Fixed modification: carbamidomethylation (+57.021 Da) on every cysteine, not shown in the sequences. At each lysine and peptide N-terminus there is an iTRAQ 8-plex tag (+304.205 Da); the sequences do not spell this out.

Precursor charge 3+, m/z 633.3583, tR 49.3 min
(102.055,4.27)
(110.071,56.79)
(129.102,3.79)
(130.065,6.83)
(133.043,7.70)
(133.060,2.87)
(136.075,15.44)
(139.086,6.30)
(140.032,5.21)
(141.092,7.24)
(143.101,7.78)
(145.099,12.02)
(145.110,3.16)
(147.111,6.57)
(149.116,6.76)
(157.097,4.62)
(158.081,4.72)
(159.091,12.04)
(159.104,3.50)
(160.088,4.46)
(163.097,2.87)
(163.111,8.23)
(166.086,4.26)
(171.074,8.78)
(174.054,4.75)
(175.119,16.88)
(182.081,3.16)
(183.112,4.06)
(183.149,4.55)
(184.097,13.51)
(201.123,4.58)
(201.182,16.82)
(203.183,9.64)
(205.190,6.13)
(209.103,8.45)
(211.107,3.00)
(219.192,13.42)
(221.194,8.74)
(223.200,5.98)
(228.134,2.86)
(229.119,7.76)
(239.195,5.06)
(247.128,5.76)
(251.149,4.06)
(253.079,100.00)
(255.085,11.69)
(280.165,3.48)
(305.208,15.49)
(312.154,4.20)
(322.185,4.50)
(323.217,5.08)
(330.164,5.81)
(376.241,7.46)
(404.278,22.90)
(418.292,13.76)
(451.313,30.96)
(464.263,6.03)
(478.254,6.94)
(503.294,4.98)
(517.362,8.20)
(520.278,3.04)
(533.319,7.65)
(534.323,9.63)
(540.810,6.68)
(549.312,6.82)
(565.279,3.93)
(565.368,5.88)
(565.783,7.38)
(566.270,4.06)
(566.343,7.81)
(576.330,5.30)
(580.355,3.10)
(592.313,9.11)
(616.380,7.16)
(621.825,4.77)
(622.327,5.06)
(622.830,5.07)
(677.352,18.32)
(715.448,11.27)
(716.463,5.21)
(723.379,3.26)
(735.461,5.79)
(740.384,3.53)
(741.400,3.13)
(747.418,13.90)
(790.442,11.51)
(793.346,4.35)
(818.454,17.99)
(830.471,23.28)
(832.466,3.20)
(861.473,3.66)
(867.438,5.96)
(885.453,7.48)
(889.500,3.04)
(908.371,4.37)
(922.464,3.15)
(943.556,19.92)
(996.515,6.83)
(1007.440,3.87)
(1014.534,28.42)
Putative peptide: VLN(deam)N(deam)AHLDVLNLTR
Probability: 0.99
Runners-up: none found
PTMs: deamidation on N3 and deamidation on N4
Calculated mass: 1897.0576 Da
Matched intensity: 25%
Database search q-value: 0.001
Source protein: Uncharacterized protein (C7M84_015843, A0A423SPN8)
Location: 165-178
Taxon: Penaeus vannamei
Fragment matches: {"110.07": "H immonium", "175.12": "y1", "322.19": "int(AHL)", "404.28": "b1", "503.29": "y4", "517.36": "b2", "540.81": "y9 2+", "576.33": "y10 2+", "592.31": "b8 2+", "616.38": "y5", "715.45": "y6", "747.42": "b4", "818.45": "b5", "830.47": "y7", "943.56": "y8"}

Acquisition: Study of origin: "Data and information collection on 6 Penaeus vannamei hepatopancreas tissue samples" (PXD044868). Species: Penaeus vannamei. Sample details: material: hepatopancreas; treatment: white spot syndrome virus infection; time: 12 h post infection. The proteins underwent trypsin digestion. Data were collected on Q Exactive HF.